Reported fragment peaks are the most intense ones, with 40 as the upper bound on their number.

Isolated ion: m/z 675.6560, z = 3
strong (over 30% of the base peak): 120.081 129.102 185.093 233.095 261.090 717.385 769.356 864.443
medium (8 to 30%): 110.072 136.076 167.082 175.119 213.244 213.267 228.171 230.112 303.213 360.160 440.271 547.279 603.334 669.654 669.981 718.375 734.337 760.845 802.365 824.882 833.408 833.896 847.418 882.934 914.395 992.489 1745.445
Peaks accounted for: 110.072 (Imm-H), 120.081 (Imm-F), 129.102 (y1-H2O), 136.076 (Imm-Y), 228.171 (internal VK), 230.112 (internal TQ), 233.095 (a2), 261.090 (b2), 303.213 (y2), 360.160 (b3), 440.271 (y3), 547.279 (y8++), 603.334 (y4), 669.654 (p-H2O+++), 669.981 (p-NH3+++), 717.385 (y5), 760.845 (y12-NH3++), 769.356 (y12++), 824.882 (y13-NH3++), 833.408 (y13++), 847.418 (y6-NH3), 864.443 (y6), 882.934 (y14++), 914.395 (b8-H2O), 992.489 (y7)
Best match: EMVKAEEDTQFNYHRK
Conf.: 0.99
Modified residues: none
Monoisotopic mass: 2023.9422 Da
Precursor error: +2.0 ppm
Backbone bonds with an ion: 10 of 15
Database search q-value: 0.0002
Neutral mass: 2023.946 Da

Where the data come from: Sample origin: Homo sapiens. The peptides result from digestion with trypsin. Spectra were acquired by HCD fragmentation; the instrument was Q Exactive HF.